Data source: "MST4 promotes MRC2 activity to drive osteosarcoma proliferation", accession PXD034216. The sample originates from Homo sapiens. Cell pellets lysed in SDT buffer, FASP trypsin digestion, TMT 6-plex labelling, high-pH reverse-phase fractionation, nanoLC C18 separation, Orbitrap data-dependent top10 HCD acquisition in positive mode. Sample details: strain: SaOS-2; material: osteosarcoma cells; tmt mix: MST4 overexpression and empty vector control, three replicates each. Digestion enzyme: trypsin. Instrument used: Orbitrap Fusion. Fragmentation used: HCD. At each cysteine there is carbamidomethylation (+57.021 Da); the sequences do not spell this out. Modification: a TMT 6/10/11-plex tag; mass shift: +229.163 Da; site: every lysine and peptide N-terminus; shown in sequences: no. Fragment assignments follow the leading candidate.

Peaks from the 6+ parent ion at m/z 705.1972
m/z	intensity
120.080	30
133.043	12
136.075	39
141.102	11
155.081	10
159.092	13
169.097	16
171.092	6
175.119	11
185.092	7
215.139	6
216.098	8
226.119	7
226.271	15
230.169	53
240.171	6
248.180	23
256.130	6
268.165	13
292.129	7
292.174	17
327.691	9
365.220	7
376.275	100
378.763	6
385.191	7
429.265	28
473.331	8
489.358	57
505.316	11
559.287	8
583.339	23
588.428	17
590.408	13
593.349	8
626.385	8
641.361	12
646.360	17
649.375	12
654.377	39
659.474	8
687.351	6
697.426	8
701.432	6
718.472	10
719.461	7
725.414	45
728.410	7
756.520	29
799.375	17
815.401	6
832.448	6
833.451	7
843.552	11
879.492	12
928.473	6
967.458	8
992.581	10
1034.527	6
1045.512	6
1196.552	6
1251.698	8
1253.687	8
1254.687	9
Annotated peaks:
- 376.28: y1 +K
- 489.36: y2 +L
- 588.43: y3 +V
- 659.47: y4 +A
- 756.52: y5 +P
- 378.76: y5^2+
- 843.55: y6 +S
- 429.27: b2 +AQ
- 583.34: b4 +PG
- 654.38: b5 +A
- 725.41: b6 +A
- 879.49: b8 +PG
- 992.58: b9 +I
- 626.39: a5
- 141.10: int. AP-CO
- 155.08: int. PG
- 169.10: int. AP
- 185.09: int. SP
- 215.14: int. TI
- 216.10: int. QS
- 226.12: int. QP
- 256.13: int. SPA
- 268.17: int. PGI
- 292.13: int. YQ
- 559.29: int. PGIYQ
- 136.08: imm. Y
- 230.17: intact tag
Best hit: AQPGAAPGIYQQSAEASSSQGTAANSQSYTIMSPAVLK
Certainty: probable, 90%
PTMs: only the fixed ones
Elemental formula: C176[13C]8H295N47[15N]2O62S
Calculated monoisotopic mass: 4225.1367 Da
Cleavages seen: 12 of 37
Protein's organism: Homo sapiens
Observed mass: 4225.140 Da